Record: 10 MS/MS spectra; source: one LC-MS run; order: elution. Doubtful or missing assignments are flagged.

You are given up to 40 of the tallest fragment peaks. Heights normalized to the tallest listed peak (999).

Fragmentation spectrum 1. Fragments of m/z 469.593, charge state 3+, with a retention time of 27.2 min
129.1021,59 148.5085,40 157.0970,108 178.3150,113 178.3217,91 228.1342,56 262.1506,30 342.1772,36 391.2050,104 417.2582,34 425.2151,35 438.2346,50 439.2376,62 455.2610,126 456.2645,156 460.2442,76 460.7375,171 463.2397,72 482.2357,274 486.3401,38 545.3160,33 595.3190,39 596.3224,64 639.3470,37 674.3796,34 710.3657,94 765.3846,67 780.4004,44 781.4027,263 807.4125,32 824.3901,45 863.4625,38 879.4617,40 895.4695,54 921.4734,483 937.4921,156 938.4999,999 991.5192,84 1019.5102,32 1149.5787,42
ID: KINLDFDQSAKK (0.90)
Chemical formula: C62H103N17O20
Matched intensity: 8%
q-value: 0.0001
Fragment annotation: 129.1021 y1-H2O, 417.2582 z4, 486.3401 c4, 545.3160 z5, 639.3470 c11(2+), 807.4125 z7, 863.4625 c7, 991.5192 c8
Another precursor seems to contribute: GVANIGYSR/2 at m/z 468.75, with 157.0970 b2, 228.1342 b3, 262.1506 y2, 342.1772 b4, 425.2151 y3, 455.2610 b5, 482.2357 y4, 595.3190 y5, 780.4004 y7

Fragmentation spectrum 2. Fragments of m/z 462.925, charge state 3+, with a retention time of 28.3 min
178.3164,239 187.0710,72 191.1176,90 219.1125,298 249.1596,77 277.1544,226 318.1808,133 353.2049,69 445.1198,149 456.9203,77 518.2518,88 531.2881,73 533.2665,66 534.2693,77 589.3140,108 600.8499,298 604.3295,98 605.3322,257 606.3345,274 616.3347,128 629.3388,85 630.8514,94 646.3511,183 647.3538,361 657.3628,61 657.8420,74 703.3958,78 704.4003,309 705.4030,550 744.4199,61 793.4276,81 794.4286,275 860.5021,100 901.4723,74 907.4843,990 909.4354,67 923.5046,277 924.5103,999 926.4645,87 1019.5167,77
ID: GEGAQLLTGGKVEK (0.90)
Chemical formula: C59H103N17O21
Matched intensity: 10%
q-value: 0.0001
Fragment annotation: 187.0710 b2, 456.9203 p-H2O(3+), 600.8499 y12(2+), 629.3388 c13(2+), 657.3628 z13(2+), 703.3958 z7+H, 901.4723 c10

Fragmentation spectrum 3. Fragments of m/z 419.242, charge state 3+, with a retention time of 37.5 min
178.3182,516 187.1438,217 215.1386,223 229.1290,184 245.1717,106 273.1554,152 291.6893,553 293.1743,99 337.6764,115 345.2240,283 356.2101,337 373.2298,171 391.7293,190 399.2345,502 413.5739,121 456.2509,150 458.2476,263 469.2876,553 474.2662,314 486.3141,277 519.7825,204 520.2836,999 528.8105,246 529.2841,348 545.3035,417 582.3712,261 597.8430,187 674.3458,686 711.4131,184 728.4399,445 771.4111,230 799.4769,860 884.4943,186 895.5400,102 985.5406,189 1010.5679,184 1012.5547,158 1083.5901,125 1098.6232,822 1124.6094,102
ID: RAQILEAEGLR (0.99)
Chemical formula: C53H94N18O17
Matched intensity: 67%
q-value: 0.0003
Fragment annotation: 245.1717 c2, 273.1554 y5(2+), 291.6893 b5(2+), 337.6764 y6(2+), 345.2240 y3, 373.2298 c3, 391.7293 b7(2+), 456.2509 b8(2+), 458.2476 z4, 469.2876 b4, 474.2662 y4, 486.3141 c4, 529.2841 z5, 545.3035 y5, 582.3712 b5, 674.3458 y6, 711.4131 b6, 728.4399 c6, 771.4111 z7, 799.4769 c7, 884.4943 z8, 985.5406 c9, 1010.5679 y9-H2O, 1012.5547 z9, 1083.5901 z10, 1098.6232 c10

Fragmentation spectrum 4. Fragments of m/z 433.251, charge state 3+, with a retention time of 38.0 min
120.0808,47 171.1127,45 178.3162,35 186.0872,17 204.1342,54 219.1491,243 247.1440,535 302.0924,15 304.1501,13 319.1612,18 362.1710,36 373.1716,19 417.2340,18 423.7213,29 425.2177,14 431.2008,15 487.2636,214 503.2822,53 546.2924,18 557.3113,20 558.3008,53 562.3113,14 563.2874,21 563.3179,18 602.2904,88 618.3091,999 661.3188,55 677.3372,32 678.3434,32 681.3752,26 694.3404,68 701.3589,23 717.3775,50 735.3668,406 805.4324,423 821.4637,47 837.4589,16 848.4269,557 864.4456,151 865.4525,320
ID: ALEKIPAEVEAK (0.55)
Fragment annotation: 557.3113 y10(2+)

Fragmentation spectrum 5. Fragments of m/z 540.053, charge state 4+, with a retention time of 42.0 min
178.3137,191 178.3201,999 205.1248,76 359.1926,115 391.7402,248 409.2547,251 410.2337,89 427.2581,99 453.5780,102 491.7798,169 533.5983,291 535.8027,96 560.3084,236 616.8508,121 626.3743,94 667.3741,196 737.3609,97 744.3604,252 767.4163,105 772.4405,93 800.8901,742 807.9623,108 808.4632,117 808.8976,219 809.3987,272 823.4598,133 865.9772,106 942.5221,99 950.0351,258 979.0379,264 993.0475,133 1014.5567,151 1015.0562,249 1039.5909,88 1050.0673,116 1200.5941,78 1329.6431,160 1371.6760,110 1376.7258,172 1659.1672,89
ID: GNARPIRAEHLTLPADVQAK (0.99)
Chemical formula: C93H157N31O28
Matched intensity: 39%
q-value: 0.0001
Fragment annotation: 391.7402 c7(2+), 410.2337 b8-NH3(2+), 427.2581 c8(2+), 491.7798 c9(2+), 560.3084 y5, 616.8508 c11(2+), 626.3743 c6, 667.3741 c12(2+), 772.4405 c14(2+), 807.9623 c15(2+), 808.4632 c15(2+) 13C, 823.4598 z15(2+), 942.5221 y9, 950.0351 z17(2+), 979.0379 c18(2+), 1014.5567 c19(2+), 1015.0562 c19(2+) 13C, 1039.5909 z10, 1376.7258 z13

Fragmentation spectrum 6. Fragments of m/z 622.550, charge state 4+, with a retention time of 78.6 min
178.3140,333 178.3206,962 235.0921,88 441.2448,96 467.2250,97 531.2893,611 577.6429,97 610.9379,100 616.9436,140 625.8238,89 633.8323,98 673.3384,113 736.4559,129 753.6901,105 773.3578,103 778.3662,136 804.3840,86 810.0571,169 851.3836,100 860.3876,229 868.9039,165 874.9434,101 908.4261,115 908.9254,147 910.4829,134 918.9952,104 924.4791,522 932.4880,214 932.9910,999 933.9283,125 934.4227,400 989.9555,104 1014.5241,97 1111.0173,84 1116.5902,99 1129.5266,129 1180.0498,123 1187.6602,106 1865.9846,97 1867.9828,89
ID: DLVRDEGFC[Carbamidomethyl]EGGVNIHYLEHK (0.90)
Chemical formula: C108H163N31O35S
Matched intensity: 13%
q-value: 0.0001
Fragment annotation: 625.8238 z11(2+), 633.8323 y11(2+), 673.3384 z5, 753.6901 y19(3+), 778.3662 y13(2+), 908.4261 c16(2+), 908.9254 c16(2+) 13C, 989.9555 c17(2+), 1111.0173 c19(2+)

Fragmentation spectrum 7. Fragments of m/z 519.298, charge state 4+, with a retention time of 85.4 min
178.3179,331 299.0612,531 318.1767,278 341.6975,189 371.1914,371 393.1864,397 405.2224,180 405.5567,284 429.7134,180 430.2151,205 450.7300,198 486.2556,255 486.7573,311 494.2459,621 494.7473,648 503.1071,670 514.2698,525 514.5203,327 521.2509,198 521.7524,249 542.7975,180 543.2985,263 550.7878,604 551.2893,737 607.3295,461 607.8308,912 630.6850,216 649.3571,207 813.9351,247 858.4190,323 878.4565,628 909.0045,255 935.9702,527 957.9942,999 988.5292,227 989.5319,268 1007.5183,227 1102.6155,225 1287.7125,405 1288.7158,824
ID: LAGGVLLVHETLDQVKEPR (0.60)
Fragment annotation: 405.5567 y10(3+), 543.2985 y9(2+), 607.8308 y10(2+), 630.6850 y17(3+), 909.0045 z16(2+)

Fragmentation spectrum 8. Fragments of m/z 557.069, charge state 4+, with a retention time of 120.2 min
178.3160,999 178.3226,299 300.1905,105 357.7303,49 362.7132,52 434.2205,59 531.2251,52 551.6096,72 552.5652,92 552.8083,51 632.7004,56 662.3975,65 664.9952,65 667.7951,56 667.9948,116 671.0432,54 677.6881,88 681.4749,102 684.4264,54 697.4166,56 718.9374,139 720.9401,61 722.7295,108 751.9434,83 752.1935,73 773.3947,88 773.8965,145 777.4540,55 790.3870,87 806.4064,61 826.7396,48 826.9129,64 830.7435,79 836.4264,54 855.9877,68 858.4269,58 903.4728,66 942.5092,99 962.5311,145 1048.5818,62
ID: LTADVTGDLTFHGVTKPILVK (0.90)
Chemical formula: C102H169N25O30
Matched intensity: 29%
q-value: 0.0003
Fragment annotation: 552.5652 p-H2O(4+), 552.8083 p-NH3(4+), 662.3975 z12(2+), 671.0432 y19(3+), 681.4749 z6, 718.9374 z13(2+), 773.3947 c15(2+), 773.8965 c15(2+) 13C, 790.3870 c8, 903.4728 c9, 942.5092 c18(2+), 962.5311 z18(2+), 1048.5818 c20(2+)

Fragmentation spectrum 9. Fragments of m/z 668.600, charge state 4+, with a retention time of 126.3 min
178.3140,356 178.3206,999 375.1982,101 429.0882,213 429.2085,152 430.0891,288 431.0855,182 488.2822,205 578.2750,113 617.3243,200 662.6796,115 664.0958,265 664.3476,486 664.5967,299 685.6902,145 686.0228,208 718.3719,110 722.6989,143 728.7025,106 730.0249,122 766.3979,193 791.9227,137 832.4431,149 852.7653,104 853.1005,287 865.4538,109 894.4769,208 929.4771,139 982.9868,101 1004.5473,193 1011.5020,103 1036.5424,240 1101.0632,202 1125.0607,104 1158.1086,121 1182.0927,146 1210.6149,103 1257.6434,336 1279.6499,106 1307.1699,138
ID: VHGLNLGADDYLAKPFELTELEAR (0.99)
Chemical formula: C120H187N31O38
Matched intensity: 55%
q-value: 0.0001
Fragment annotation: 375.1982 y3, 488.2822 y4, 578.2750 b11(2+), 617.3243 y5, 664.0958 p-H2O(4+), 664.3476 p-NH3(4+), 664.5967 p-NH3(4+) 13C, 685.6902 b19(3+), 686.0228 b19(3+) 13C, 718.3719 y6, 728.7025 b20(3+), 766.3979 b21(3+), 832.4431 z14(2+), 852.7653 z23(3+), 853.1005 z23(3+) 13C, 894.4769 c9, 929.4771 c17(2+), 982.9868 z17(2+), 1011.5020 z18(2+), 1036.5424 c19(2+), 1101.0632 c20(2+), 1125.0607 z20(2+), 1257.6434 c23(2+)

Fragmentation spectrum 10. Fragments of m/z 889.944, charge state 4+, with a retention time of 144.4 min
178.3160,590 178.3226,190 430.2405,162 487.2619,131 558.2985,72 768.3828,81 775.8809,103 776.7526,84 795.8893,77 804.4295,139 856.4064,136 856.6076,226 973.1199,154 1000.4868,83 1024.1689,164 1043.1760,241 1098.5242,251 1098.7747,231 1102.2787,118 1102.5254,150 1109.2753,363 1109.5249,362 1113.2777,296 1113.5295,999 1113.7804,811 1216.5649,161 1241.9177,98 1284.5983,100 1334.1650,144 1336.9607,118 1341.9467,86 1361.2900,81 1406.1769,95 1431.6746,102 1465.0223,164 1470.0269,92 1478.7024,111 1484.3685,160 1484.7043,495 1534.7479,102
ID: HAHFVLDGSGPASLEAPPLDAYPEIVWEAGPSAR (0.60)
Fragment annotation: 430.2405 y4, 487.2619 y5, 558.2985 y6, 768.3828 c15(2+), 1000.4868 b28(3+), 1024.1689 b29(3+), 1043.1760 b30(3+), 1534.7479 c15-H

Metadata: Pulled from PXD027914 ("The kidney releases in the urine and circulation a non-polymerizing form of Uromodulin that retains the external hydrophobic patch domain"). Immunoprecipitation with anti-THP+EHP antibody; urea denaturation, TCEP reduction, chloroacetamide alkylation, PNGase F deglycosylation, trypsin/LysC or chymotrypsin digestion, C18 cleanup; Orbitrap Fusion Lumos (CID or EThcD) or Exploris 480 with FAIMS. Peptides were produced with trypsin as the protease. Dissociation method: EThcD.